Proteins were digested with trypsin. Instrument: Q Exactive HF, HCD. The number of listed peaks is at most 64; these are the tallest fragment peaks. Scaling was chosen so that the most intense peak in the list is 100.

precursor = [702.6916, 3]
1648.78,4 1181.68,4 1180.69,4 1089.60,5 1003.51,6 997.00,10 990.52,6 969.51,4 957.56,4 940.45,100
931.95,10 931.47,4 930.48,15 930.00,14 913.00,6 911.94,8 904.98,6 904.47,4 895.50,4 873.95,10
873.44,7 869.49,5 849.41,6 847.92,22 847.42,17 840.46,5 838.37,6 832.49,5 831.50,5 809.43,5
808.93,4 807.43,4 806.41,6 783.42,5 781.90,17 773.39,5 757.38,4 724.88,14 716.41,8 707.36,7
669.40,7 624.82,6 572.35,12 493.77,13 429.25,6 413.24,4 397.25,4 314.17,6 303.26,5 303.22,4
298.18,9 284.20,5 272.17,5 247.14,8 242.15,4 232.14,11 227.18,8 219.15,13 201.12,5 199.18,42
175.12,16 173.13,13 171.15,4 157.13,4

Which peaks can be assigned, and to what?
| m/z | ion |
|---|---|
| 175.12 | y1 |
| 232.14 | y2 |
| 429.25 | y7(2+) |
| 493.77 | y8(2+) |
| 624.82 | y10(2+) |
| 724.88 | y12(2+) |
| 781.90 | y13(2+) |
| 847.42 | y14(2+) |
| 911.94 | y15(2+) |
| 940.45 | y16(2+) |
| 997.00 | y17(2+) |
| 227.18 | b2 |
| 284.20 | b3 |
| 413.24 | b4 |
| 873.44 | b15(2+) |
| 840.46 | y7-NH3 |
| 969.51 | y8-NH3 |
| 773.39 | y13-NH3(2+) |
| 931.95 | y16-NH3(2+) |
| 199.18 | a2 |
| 173.13 | internal SL-CO |
| 201.12 | internal SL |
| 242.15 | internal QI |
| 847.92 | y14(2+) isotope |
| 873.95 | b15(2+) isotope |

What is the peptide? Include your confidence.
LIGEMNSLFDEVRQIEGR
Match confidence: 0.99
Lower-ranked matches: none

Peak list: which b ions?
b2, b3, b4 and b15.

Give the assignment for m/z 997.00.
For m/z 997.00, the assignment is y17(2+): the last 17 residues (IGEMNSLFDEVRQIEGR), charge 2+.

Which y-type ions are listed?
y1, y2, y7, y8, y10, y12, y13, y14, y15, y16 and y17.

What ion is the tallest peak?
m/z 940.45 represents y16(2+), namely the last 16 residues (GEMNSLFDEVRQIEGR), charge 2+.